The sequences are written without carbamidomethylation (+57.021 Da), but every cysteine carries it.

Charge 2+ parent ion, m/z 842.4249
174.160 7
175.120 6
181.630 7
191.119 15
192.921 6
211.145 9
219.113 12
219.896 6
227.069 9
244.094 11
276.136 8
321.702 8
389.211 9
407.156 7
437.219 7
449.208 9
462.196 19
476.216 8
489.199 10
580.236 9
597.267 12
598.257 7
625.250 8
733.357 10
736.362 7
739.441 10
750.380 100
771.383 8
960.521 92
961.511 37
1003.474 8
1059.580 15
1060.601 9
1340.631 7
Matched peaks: 389.211 y3 +NQK, 750.380 y6 +PYT, 960.521 y8 +PI, 1059.580 y9 +V, 733.357 y12^2+ +QDY, 219.113 b2 +AF, 462.196 b4 +QD, 625.250 b5 +Y, 191.119 a2, 597.267 a5, 211.145 int(PI), 407.156 int(QDY), 476.216 int(PYTN)
Candidate: AFQDYVPIPYTNQK (90%)
Monoisotopic mass: 1682.8304 Da | Mass error: +2.9 ppm | Cleavages seen: 6 of 13

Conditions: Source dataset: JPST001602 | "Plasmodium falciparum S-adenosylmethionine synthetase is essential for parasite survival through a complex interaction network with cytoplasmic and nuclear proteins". The sample: organism: Plasmodium falciparum; strain: NF54; extract: streptavidin pull-down of biotinylated proteins; method: nanoLC-MS/MS Orbitrap Exploris 480 DDA positive mode. Digestion enzyme: trypsin. Fragmentation: HCD.